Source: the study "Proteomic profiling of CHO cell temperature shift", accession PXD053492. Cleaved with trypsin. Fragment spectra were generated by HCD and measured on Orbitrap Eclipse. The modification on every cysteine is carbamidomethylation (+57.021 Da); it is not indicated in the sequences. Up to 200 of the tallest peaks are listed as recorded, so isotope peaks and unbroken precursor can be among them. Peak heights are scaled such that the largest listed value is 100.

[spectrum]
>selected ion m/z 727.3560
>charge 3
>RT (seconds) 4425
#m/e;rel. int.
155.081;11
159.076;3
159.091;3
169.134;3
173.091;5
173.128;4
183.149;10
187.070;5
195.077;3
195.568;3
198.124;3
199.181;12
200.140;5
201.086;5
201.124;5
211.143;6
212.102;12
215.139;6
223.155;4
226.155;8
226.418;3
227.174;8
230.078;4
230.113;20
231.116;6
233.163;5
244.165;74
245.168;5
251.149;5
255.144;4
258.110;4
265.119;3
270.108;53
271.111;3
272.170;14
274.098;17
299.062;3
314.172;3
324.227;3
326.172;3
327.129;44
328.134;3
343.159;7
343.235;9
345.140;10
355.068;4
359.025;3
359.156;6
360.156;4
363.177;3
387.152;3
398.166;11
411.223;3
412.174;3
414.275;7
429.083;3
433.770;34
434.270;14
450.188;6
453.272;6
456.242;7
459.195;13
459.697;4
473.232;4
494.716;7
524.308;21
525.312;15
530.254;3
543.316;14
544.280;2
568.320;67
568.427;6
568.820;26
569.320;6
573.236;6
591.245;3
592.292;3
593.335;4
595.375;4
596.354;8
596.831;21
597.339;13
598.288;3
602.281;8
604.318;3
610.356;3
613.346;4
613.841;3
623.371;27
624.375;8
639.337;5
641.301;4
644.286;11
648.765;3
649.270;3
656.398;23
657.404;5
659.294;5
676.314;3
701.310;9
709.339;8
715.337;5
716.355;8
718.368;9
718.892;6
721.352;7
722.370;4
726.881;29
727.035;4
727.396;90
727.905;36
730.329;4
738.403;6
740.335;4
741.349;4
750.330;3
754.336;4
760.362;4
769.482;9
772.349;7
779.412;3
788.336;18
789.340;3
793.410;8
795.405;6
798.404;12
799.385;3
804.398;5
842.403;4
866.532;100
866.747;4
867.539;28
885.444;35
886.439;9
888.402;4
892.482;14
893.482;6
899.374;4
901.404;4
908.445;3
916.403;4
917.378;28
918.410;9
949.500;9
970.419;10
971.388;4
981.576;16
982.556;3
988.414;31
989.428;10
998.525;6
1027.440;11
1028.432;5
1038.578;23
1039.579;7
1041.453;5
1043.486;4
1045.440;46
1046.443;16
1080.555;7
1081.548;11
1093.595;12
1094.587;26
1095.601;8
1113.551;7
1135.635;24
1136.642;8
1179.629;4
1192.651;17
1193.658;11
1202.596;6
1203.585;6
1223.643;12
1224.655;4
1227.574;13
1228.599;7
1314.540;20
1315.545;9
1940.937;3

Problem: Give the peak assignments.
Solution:
m/z 244.165: y2
m/z 343.235: y3
m/z 414.275: y4
m/z 543.316: y5
m/z 656.398: y6
m/z 769.482: y7
m/z 866.532: y8
m/z 433.770: y8^2+
m/z 981.576: y9
m/z 1038.578: y10
m/z 1135.635: y11
m/z 568.320: y11^2+
m/z 1192.651: y12
m/z 596.831: y12^2+
m/z 274.098: b3
m/z 345.140: b4
m/z 473.232: b5
m/z 602.281: b6
m/z 659.294: b7
m/z 788.336: b8
m/z 917.378: b9
m/z 459.195: b9^2+
m/z 988.414: b10
m/z 494.716: b10^2+
m/z 1045.440: b11
m/z 1314.540: b14
m/z 226.155: y2-H2O
m/z 327.129: b4-H2O
m/z 899.374: b9-H2O
m/z 450.188: b9-H2O^2+
m/z 970.419: b10-H2O
m/z 971.388: b10-NH3
m/z 1027.440: b11-H2O
m/z 591.245: b13-H2O^2+
m/z 648.765: b14-H2O^2+
m/z 754.336: b16-NH3^2+
m/z 721.352: parent-H2O^3+
m/z 155.081: int GP
m/z 159.076: int GE-CO
m/z 173.091: int EA-CO
m/z 183.149: int PL-CO
m/z 187.070: int GE
m/z 199.181: int LL-CO
m/z 200.140: int AK
m/z 201.086: int EA
m/z 211.143: int PL
m/z 212.102: int GPG
m/z 227.174: int LL
m/z 258.110: int GEA
m/z 270.108: int PGD
m/z 314.172: int LEA
m/z 324.227: int PLL
m/z 326.172: int DPL
m/z 387.152: int GEEA
m/z 453.272: int PLLE
m/z 524.308: int PLLEA
m/z 623.371: int PLLEAV
m/z 245.168: y2 M+1
m/z 271.111: int PGD M+1
m/z 328.134: b4-H2O M+1
m/z 434.270: y8^2+ M+1
m/z 459.697: b9^2+ M+1
m/z 525.312: int PLLEA M+1
m/z 568.820: y11^2+ M+1
m/z 569.320: y11^2+ M+2
m/z 624.375: int PLLEAV M+1
m/z 649.270: b14-H2O^2+ M+1
m/z 657.404: y6 M+1
m/z 789.340: b8 M+1
m/z 867.539: y8 M+1
m/z 1039.579: y10 M+1
m/z 1046.443: b11 M+1
m/z 1136.642: y11 M+1
m/z 1193.658: y12 M+1
m/z 1315.545: b14 M+1

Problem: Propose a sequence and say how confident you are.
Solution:
* SGEAKEGEEAGPGDPLLEAVPK - secure

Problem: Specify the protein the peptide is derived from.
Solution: Hsp90 co-chaperone Cdc37 (Cdc37, A0A9J7GWX8), residues 398 to 419; it is shared, with other genes numbering 1.